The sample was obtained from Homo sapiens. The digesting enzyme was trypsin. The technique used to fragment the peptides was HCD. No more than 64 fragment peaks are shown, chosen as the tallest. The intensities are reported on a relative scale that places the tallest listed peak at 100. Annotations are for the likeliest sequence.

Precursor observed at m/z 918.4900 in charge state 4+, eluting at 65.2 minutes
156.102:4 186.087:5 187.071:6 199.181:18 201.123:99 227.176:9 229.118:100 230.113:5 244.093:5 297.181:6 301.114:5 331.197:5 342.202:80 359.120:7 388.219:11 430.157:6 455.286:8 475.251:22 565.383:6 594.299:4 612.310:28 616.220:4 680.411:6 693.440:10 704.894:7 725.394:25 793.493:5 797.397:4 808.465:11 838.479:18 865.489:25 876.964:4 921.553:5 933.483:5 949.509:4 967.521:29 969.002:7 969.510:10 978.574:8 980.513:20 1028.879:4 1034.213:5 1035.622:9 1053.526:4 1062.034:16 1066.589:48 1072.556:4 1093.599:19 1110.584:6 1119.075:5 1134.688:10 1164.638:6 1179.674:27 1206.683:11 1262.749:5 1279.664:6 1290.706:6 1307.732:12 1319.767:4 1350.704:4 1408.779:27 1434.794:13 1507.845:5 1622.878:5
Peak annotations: 186.087 internal-QG; 187.071 internal-GE; 199.181 internal-IL-CO; 201.123 a2; 227.176 internal-IL; 229.118 b2; 230.113 internal-TQ; 244.093 internal-NE; 301.114 internal-QGD; 331.197 y3; 342.202 b3; 359.120 internal-NED; 388.219 y4; 430.157 internal-ANED; 455.286 b4; 475.251 y5; 565.383 internal-PIRVV; 594.299 y6-H2O; 612.310 y6; 693.440 internal-PIRVVQ; 704.894 y13(2+); 725.394 y7; 838.479 y8; 933.483 y17(2+); 949.509 y9-H2O; 967.521 y9; 969.002 y18(2+); 969.510 y18(2+) iso1; 1034.213 y29(3+); 1035.622 b9; 1053.526 y20-NH3(2+); 1062.034 y20(2+); 1066.589 y10; 1072.556 y30(3+); 1134.688 b10; 1179.674 y11; 1262.749 b11; 1290.706 y12-NH3; 1307.732 y12; 1319.767 b12; 1408.779 y13; 1434.794 b13; 1507.845 y14; 1622.878 y15
Candidate: DILIDPIRVVQGDIGEANEDVTQIVEILHSGPSK isolated at M+1
Probability correct: 90%
Calculated mass: 3668.9261 Da | Order not shown by the fragments: D1-I2, P6-V9, G15-E16, N18-E19, P32-K34